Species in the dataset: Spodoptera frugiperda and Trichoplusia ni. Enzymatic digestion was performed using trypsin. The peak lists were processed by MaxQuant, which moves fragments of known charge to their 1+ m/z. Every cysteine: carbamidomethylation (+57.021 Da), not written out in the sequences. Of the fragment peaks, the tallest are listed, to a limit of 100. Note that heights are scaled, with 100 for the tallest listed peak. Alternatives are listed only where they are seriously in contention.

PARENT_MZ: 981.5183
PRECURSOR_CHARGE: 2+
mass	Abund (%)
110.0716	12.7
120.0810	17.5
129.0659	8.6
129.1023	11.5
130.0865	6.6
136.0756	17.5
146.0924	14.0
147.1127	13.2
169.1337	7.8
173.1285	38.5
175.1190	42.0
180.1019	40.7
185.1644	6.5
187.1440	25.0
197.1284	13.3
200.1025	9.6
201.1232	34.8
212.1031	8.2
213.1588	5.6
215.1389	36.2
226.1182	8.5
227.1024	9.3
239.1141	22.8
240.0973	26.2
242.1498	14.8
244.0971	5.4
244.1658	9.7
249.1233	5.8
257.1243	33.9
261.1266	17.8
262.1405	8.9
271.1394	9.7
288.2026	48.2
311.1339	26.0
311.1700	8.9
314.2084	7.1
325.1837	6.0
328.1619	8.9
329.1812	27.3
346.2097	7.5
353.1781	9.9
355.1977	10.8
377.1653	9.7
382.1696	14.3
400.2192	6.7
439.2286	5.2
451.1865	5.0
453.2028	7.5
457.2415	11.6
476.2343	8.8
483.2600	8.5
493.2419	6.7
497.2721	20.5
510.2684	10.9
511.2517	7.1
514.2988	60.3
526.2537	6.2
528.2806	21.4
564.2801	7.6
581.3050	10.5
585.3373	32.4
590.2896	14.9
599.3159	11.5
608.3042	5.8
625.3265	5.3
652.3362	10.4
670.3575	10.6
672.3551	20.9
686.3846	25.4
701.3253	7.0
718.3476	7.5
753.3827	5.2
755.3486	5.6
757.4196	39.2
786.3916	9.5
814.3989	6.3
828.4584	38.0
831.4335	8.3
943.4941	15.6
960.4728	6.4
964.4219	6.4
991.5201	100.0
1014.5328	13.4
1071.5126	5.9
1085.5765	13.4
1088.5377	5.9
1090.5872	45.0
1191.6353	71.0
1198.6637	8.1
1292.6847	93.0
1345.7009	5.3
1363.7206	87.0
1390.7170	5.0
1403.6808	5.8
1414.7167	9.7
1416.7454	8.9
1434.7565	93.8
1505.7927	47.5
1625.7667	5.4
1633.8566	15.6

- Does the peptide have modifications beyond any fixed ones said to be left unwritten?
  The answer is no.

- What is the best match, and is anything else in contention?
  #1 SLQQAAATTVYAATAPELR | high, 99%

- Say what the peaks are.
  175.1190 [y1], 288.2026 [y2], 514.2988 [y4], 585.3373 [y5], 686.3846 [y6], 757.4196 [y7], 828.4584 [y8], 991.5201 [y9], 1090.5872 [y10], 1191.6353 [y11], 1292.6847 [y12], 1363.7206 [y13], 1434.7565 [y14], 1505.7927 [y15], 1633.8566 [y16], 201.1232 [b2], 329.1812 [b3], 457.2415 [b4], 528.2806 [b5], 599.3159 [b6], 670.3575 [b7], 400.2192 [y3-NH3], 497.2721 [y4-NH3], 1345.7009 [y13-H2O], 1416.7454 [y14-H2O], 311.1700 [b3-H2O], 439.2286 [b4-H2O], 510.2684 [b5-H2O], 511.2517 [b5-NH3], 581.3050 [b6-H2O], 652.3362 [b7-H2O], 753.3827 [b8-H2O], 173.1285 [a2], 200.1025 [int. QA], 227.1024 [int. PE], 242.1498 [int. LQ], 257.1243 [int. QQ], 271.1394 [int. QAA], 328.1619 [int. QQA], 136.0756 [Y immonium]

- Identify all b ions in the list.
  b2, b3, b4, b5, b6 and b7.